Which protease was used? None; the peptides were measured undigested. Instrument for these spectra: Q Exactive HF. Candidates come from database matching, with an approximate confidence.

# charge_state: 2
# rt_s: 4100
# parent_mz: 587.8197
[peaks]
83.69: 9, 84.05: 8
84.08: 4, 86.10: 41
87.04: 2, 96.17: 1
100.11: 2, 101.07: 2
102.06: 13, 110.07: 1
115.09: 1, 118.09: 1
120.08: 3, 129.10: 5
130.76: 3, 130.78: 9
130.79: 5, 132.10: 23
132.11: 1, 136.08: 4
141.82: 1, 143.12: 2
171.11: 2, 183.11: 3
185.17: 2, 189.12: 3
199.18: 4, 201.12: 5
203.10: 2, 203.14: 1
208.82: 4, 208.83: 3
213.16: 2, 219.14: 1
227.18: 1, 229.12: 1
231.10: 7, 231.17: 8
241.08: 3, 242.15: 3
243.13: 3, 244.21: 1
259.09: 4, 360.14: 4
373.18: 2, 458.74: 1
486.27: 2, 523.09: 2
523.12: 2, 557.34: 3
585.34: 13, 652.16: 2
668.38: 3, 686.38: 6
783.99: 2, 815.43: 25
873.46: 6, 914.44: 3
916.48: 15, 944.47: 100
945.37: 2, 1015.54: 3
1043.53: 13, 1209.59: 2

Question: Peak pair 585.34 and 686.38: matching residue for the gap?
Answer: The difference is 101.04, which corresponds to threonine (T), residue mass 101.05.

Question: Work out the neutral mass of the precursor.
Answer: Neutral mass = 2 × (m/z − 1.00728) = 1173.625 Da.

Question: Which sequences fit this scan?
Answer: SERLVTEEVL
Probability: 99%

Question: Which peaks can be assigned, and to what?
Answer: 84.05 is imm E-H2O; 86.10 is imm L/I; 102.06 is imm E; 132.10 is y1; 183.11 is internal VT-H2O; 201.12 is internal VT; 203.10 is internal TE-CO; 213.16 is y2-H2O; 229.12 is internal EV; 231.10 is internal TE; 231.17 is y2; 241.08 is internal EE-H2O; 259.09 is internal EE; 360.14 is internal TEE; 373.18 is b3; 486.27 is b4; 557.34 is a5; 585.34 is b5; 668.38 is b6-H2O; 686.38 is b6; 815.43 is b7; 916.48 is a8; 944.47 is b8; 1043.53 is b9

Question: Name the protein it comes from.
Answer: Zinc finger protein 131 (ZNF131, P52739), residues 446 to 455.

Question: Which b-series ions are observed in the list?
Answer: b3, b4, b5, b6, b7, b8 and b9.